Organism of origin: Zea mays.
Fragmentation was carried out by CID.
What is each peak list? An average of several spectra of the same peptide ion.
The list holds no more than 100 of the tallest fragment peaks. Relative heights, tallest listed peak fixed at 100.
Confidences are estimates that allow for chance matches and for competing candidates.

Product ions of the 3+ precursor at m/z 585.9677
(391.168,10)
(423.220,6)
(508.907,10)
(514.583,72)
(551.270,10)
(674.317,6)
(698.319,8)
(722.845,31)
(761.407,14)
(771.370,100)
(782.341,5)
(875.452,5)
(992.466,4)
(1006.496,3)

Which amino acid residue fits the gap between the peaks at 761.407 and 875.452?
Between the peaks lies a gap of 114.045, matching asparagine (N), for which the residue mass is 114.043.

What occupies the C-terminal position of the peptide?
Lysine, K.

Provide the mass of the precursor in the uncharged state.
1754.881 Da, found by subtracting 1.00728 from the m/z and multiplying the difference by 3.

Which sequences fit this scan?
  TLPPGFHMNPIQFEK | confident, 99%

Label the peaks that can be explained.
y3 at 423.220 | y13^3 at 514.583 | y4 at 551.270 | y11^2 at 674.317 | y12^2 at 722.845 | y6 at 761.407 | y13^2 at 771.370 | y7 at 875.452 | y8 at 1006.496